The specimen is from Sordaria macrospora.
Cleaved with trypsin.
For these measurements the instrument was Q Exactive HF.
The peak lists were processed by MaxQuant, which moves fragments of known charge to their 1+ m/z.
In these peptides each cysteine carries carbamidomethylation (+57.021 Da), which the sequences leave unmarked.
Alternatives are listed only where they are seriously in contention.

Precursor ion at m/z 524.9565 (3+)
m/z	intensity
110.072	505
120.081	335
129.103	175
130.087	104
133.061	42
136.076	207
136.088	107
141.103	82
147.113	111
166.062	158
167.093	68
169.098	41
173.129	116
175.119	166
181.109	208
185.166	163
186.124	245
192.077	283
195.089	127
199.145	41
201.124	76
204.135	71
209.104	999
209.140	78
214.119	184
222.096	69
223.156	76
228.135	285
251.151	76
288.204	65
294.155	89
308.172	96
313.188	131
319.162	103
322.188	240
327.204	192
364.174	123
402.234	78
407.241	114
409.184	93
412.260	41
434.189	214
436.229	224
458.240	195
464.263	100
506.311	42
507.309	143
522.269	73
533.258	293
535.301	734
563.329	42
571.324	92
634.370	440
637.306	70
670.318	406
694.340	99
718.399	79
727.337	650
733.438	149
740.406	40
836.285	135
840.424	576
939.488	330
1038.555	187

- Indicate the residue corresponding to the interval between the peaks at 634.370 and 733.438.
  gap=99.068; residue=valine (V); residue mass=99.068

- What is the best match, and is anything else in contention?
  AHINVVVIGHVDS(+27.99)GK 90%

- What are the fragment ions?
  m/z 147.113: y1
m/z 204.135: y2
m/z 319.162: y3
m/z 434.189: y4
m/z 533.258: y5
m/z 670.318: y6
m/z 727.337: y7
m/z 364.174: y7^2
m/z 840.424: y8
m/z 939.488: y9
m/z 1038.555: y10
m/z 209.104: b2
m/z 322.188: b3
m/z 436.229: b4
m/z 535.301: b5
m/z 634.370: b6
m/z 733.438: b7
m/z 129.103: y1-H2O
m/z 130.087: y1-NH3
m/z 186.124: y2-H2O
m/z 181.109: a2
m/z 507.309: a5
m/z 167.093: internal GH-CO
m/z 195.089: internal GH
m/z 199.145: internal VV
m/z 214.119: internal NV
m/z 223.156: internal HI-CO
m/z 228.135: internal IN
m/z 251.151: internal HI
m/z 294.155: internal GHV
m/z 308.172: internal IGH
m/z 313.188: internal NVV
m/z 327.204: internal INV
m/z 407.241: internal VIGH
m/z 409.184: internal GHVD
m/z 412.260: internal NVVV
m/z 464.263: internal HINV
m/z 110.072: imm(H)

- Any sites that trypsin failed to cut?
  Missed sites: 0.